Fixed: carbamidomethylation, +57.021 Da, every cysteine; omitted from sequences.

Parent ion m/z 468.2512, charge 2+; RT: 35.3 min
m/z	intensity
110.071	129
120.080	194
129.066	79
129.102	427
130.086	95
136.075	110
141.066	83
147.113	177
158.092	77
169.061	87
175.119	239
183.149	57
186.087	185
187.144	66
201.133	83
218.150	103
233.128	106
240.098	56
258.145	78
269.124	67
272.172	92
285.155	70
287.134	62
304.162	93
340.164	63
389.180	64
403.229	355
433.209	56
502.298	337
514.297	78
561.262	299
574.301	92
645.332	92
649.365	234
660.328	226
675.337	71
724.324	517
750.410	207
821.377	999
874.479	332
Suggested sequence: ANTFVGQAK
Certainty: very high, 99%
Chemical formula: C41H66N12O13
Calculated mass: 934.4872 Da
Precursor error: +0.7 ppm
Intensity explained: 39%
Cleavages seen: 6 of 8
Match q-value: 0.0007
Observed mass: 934.488 Da
Matched peaks:
110.071	129	?
120.080	194	imm F
129.066	79	?
129.102	427	y1-H2O
130.086	95	y1-NH3
136.075	110	?
141.066	83	?
147.113	177	y1
158.092	77	a2
169.061	87	b2-NH3
175.119	239	?
183.149	57	?
186.087	185	b2
187.144	66	?
201.133	83	?
218.150	103	y2
233.128	106	?
240.098	56	?
258.145	78	?
269.124	67	b3-H2O
272.172	92	?
285.155	70	internal VGQ
287.134	62	b3
304.162	93	?
340.164	63	?
389.180	64	?
403.229	355	y4
433.209	56	?
502.298	337	y5
514.297	78	?
561.262	299	?
574.301	92	?
645.332	92	?
649.365	234	y6
660.328	226	?
675.337	71	?
724.324	517	?
750.410	207	y7
821.377	999	?
874.479	332	?

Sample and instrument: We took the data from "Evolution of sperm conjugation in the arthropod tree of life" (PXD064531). Sample details: organism: Cuerna striata; material: spermatostyles (pooled from several males); extract: SDS-PAGE gel slice, in-gel tryptic digest; fraction: gel slice 2. The digesting enzyme was trypsin. Spectrometer: Orbitrap Fusion Lumos.